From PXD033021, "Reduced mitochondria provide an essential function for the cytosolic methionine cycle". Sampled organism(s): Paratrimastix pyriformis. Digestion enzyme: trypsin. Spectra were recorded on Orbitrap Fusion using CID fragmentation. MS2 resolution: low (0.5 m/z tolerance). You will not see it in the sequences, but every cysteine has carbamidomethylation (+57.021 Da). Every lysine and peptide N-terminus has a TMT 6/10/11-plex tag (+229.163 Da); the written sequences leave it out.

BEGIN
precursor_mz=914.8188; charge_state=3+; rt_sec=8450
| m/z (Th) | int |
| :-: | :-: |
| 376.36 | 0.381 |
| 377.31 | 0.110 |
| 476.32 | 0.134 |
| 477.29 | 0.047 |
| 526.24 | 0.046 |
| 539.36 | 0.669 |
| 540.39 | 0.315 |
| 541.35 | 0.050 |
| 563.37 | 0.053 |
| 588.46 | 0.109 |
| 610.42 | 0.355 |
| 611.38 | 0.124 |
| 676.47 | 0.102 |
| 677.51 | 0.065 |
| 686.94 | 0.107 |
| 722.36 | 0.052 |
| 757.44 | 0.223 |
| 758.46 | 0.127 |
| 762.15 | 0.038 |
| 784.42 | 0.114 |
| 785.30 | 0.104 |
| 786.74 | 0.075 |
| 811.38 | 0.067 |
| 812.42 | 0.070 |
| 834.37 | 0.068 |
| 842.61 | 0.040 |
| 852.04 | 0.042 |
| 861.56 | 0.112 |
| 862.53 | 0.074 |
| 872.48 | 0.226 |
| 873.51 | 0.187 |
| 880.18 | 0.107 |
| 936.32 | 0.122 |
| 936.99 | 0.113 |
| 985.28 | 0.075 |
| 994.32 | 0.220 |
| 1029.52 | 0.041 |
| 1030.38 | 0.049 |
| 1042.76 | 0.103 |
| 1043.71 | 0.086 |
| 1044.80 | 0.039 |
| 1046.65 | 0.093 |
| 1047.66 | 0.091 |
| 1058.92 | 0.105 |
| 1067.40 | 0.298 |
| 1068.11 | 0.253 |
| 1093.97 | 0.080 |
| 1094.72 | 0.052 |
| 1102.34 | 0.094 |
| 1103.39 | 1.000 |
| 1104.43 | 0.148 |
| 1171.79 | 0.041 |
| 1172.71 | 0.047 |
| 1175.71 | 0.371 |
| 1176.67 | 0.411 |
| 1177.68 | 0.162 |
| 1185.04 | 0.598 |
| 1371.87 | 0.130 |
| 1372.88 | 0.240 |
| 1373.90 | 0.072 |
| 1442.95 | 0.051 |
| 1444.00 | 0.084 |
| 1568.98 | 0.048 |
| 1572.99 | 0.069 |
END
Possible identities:
1. FVSLGQGQEPVAEEGLDFAYK: 0.99
Mods: only the fixed ones; Calculated mass: 2741.4318 Da; Precursor error: +1.0 ppm; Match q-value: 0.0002; Protein: Dynein heavy chain 17 (PAPYR_7802, A0ABQ8UEL3); Location: 4204-4224; Protein's organism: Paratrimastix pyriformis; Precursor neutral mass: 2741.435 Da; Order not shown by the fragments: F1-V2, G5-Q6, G7-Q8, P10-A12, G15-L16
Interpreted peaks: 376.36 -> y(1) | 539.36 -> y(2) | 610.42 -> y(3) | 757.44 -> y(4) | 872.48 -> y(5) | 1042.76 -> y(7) | 1171.79 -> y(8) | 784.42 -> y(12)^2+ | 476.32 -> b(2) | 563.37 -> b(3) | 676.47 -> b(4) | 861.56 -> b(6) | 1046.65 -> b(8) | 1175.71 -> b(9) | 588.46 -> b(9)^2+ | 1442.95 -> b(12) | 786.74 -> b(13)^2+ | 936.32 -> b(16)^2+ | 1067.40 -> b(18)^2+ | 1029.52 -> b(8)-NH3 | 1371.87 -> b(11) or y(10) | 477.29 -> b(2) M+1 | 540.39 -> y(2) M+1 | 611.38 -> y(3) M+1 | 758.46 -> y(4) M+1 | 862.53 -> b(6) M+1 | 1043.71 -> y(7) M+1